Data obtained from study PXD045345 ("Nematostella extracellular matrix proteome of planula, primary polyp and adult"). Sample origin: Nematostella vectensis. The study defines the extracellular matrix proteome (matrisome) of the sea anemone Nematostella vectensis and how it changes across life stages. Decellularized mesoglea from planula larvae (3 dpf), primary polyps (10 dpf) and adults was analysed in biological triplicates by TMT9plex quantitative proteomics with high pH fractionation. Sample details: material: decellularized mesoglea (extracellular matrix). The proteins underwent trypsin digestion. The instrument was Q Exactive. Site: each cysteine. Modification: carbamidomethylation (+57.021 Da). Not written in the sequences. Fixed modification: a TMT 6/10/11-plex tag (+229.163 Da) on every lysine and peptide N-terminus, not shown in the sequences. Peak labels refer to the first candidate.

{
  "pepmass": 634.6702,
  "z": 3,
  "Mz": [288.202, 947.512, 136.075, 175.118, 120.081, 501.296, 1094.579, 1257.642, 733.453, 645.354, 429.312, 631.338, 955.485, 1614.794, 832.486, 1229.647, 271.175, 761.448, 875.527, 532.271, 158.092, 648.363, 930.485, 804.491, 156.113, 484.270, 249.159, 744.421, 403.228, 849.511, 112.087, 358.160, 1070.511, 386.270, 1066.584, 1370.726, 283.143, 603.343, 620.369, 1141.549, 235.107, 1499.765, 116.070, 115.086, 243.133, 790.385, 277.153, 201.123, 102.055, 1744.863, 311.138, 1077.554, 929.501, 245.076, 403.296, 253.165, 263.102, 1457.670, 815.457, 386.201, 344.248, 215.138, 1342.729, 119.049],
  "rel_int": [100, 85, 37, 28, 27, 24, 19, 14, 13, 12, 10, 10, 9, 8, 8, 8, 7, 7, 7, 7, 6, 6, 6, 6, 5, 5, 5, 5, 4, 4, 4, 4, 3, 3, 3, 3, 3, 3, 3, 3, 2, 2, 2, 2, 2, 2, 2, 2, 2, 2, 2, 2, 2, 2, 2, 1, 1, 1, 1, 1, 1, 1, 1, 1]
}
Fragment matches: 102.055: Imm-E, 112.087: Imm-R-NH3, 120.081: Imm-F, 136.075: Imm-Y, 158.092: y(1)-NH3, 175.118: y(1), 215.138: internal LE-CO, 235.107: internal DF-CO, 243.133: internal LE, 245.076: internal ED, 249.159: internal YL-CO, 263.102: internal DF, 271.175: y(2)-NH3, 277.153: internal YL, 283.143: internal FY-CO, 288.202: y(2), 311.138: internal FY, 358.160: internal LED, 386.201: y(3)-NH3, 386.270: b(1), 403.228: y(3), 484.270: b(2)-NH3, 501.296: b(2), 532.271: y(4), 620.369: a(3), 631.338: b(3)-NH3, 645.354: y(5), 648.363: b(3), 733.453: a(4), 744.421: b(4)-NH3, 761.448: b(4), 804.491: a(5), 815.457: b(5)-NH3, 832.486: b(5), 929.501: b(6)-H2O, 930.485: b(6)-NH3, 947.512: b(6), 955.485: y(7), 1066.584: a(7), 1070.511: y(8), 1077.554: b(7)-NH3, 1094.579: b(7), 1141.549: y(9), 1229.647: a(8), 1257.642: b(8), 1342.729: a(9), 1370.726: b(9), 1499.765: b(10), 1614.794: b(11)
Assignment: RDFLADFYLEDLR (99%)
Modifications: only the fixed ones
Error: +0.1 ppm
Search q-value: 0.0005
Protein: ZP domain-containing protein (NEMVEDRAFT_v1g211658, A7SFX2)
Species: Nematostella vectensis
Observed mass: 1900.989 Da
Order not fixed by the main ion series: none